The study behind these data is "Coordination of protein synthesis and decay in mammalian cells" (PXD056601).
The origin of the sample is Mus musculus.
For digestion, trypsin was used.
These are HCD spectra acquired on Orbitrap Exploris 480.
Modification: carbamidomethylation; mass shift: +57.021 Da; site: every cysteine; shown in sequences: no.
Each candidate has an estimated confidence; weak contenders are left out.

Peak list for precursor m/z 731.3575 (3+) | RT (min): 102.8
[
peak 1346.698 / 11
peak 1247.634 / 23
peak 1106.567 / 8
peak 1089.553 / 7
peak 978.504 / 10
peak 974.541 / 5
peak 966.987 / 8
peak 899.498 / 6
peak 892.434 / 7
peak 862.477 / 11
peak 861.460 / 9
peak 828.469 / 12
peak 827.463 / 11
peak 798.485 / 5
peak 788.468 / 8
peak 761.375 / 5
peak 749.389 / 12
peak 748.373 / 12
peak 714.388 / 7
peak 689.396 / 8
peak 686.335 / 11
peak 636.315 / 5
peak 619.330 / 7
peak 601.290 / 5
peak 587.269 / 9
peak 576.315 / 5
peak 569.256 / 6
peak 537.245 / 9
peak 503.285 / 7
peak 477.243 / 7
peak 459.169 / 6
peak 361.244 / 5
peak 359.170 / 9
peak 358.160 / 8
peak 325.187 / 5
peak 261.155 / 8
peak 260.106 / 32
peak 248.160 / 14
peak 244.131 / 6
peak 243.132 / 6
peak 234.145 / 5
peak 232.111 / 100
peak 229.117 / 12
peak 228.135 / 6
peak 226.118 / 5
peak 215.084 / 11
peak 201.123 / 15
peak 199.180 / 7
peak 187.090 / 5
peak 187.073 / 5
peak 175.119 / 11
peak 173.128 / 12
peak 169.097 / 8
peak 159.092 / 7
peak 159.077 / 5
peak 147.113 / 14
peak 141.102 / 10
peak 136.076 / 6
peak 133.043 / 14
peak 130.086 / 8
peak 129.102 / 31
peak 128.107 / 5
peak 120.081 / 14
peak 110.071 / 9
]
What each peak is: 147.113 (y1 +K) | 248.160 (y2 +T) | 361.244 (y3 +I) | 619.330 (y5 +EE) | 748.373 (y6 +E) | 861.460 (y7 +L) | 974.541 (y8 +L) | 1089.553 (y9 +D) | 1247.634 (y11 +GT) | 1346.698 (y12 +V) | 966.987 (y17(2+)) | 260.106 (b2 +CV) | 359.170 (b3 +V) | 129.102 (y1-H2O) | 130.086 (y1-NH3) | 133.043 (a1) | 232.111 (a2) | 159.077 (internal GT) | 201.123 (internal VE-CO) | 229.117 (internal VE) | 243.132 (internal LE) | 244.131 (internal DK) | 459.169 (internal VEDD)
Candidate peptides:
* CVVEDDKVGTDLLEEEITK - 99%
Elemental formula: C92H154N22O37S
Theoretical neutral mass: 2191.0566 Da
Precursor mass error: -2.7 ppm
Matched intensity: 53%
Bond coverage: 12 of 18
From protein: Elongation factor 1-delta (Eef1d, P57776)
Position in protein: 247-265
Protein's organism: Mus musculus
Observed mass: 2191.051 Da